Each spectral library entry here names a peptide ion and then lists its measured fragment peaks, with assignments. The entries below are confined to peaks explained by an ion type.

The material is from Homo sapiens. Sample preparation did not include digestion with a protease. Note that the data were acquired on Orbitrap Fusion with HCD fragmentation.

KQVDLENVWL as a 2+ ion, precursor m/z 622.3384
#1 86.096[12] <L/I immonium>
#2 102.055[2] <E immonium>
#3 132.102[5] <y1>
#4 159.092[78] <W immonium>
#5 201.123[3] <int. DL-CO>
#6 229.118[2] <int. DL>
#7 240.134[3] <b2-NH3>
#8 244.093[2] <int. EN>
#9 257.161[2] <b2>
#10 318.181[42] <y2>
#11 338.219[2] <b3-H2O>
#12 343.161[3] <int. QVD>
#13 356.229[6] <b3>
#14 414.216[2] <b7²⁺>
#15 463.751[9] <b8²⁺>
#16 471.256[5] <b4>
#17 472.205[2] <int. DLEN>
#18 548.278[3] <b9-NH3²⁺>
#19 556.791[34] <b9²⁺>
#20 584.341[8] <b5>
#21 613.332[5] <p-H2O²⁺>
#22 713.386[17] <b6>
#23 810.399[5] <b7-NH3>
#24 827.425[24] <b7>
#25 898.499[6] <a8>
#26 908.483[4] <b8-H2O>
#27 909.468[6] <b8-NH3>
#28 926.493[100] <b8>
#29 1112.571[7] <b9>
P(correct): 99%

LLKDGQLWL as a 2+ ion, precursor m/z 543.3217
#1 84.044[7] <Q-NH3 immonium>
#2 84.081[36] <K-NH3 immonium>
#3 86.096[100] <L/I immonium>
#4 101.071[6] <Q immonium>
#5 132.102[14] <y1>
#6 159.092[83] <W immonium>
#7 186.087[3] <int. GQ>
#8 199.181[27] <a2>
#9 227.176[16] <b2>
#10 300.171[5] <y2-H2O>
#11 301.115[11] <int. DGQ>
#12 318.181[22] <y2>
#13 355.271[5] <b3>
#14 357.214[4] <int. LKD>
#15 414.199[8] <int. DGQL>
#16 429.209[4] <int. KDGQ>
#17 431.264[5] <y3>
#18 470.298[5] <b4>
#19 477.775[23] <b8²⁺>
#20 534.322[5] <p-H2O²⁺>
#21 655.378[15] <b6>
#22 731.373[5] <y6>
#23 740.466[4] <a7>
#24 768.461[42] <b7>
#25 841.457[6] <y7-H2O>
#26 859.468[35] <y7>
#27 954.542[9] <b8>
#28 972.552[8] <y8>
P(correct): 99%

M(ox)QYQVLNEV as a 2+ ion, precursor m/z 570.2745
#1 84.044[20] <E-H2O immonium>
#2 86.096[100] <L/I immonium>
#3 87.055[7] <N immonium>
#4 101.071[8] <Q immonium>
#5 102.055[15] <E immonium>
#6 118.086[8] <y1>
#7 136.076[27] <Y immonium>
#8 229.118[15] <y2-H2O>
#9 276.101[13] <b2>
#10 361.172[13] <y3>
#11 439.165[14] <b3>
#12 567.223[16] <b4>
#13 666.291[33] <b5>
#14 779.375[28] <b6>
#15 893.417[15] <b7>
#16 1022.459[7] <b8>
P(correct): 99%